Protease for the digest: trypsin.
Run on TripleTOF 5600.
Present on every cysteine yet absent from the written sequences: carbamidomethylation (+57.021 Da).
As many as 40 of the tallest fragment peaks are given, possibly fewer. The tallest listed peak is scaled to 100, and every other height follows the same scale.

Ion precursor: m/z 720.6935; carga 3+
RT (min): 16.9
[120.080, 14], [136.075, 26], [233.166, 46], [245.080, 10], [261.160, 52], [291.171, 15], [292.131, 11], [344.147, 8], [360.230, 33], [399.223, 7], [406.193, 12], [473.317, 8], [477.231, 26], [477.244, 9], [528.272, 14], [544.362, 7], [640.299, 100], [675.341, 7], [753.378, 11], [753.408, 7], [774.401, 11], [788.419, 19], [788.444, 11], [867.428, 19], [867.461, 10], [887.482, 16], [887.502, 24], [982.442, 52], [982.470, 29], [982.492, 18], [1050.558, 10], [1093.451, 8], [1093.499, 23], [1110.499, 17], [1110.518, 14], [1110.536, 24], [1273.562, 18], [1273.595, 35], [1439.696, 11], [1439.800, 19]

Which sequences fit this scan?
1) LFVLADEVYQDNIYADGSK, high

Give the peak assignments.
291.17,y3
406.19,y4
477.23,y5
640.30,y6
753.38,y7
867.43,y8
982.44,y9
1110.50,y10
1273.56,y11
261.16,b2
360.23,b3
473.32,b4
788.42,b7
887.48,b8
1050.56,b9
1093.50,y10-NH3
233.17,a2
292.13,internal YQ
344.15,internal DEV
399.22,internal VLAD
120.08,imm(F)
136.08,imm(Y)

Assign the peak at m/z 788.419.
The ion observed at m/z 788.419 is b7. It represents the first 7 residues (LFVLADE), charge 1+.

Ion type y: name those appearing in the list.
y3, y4, y5, y6, y7, y8, y9, y10 and y11.

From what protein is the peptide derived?
alanine transaminase (A0A0K0DZ66), residues 252 to 270.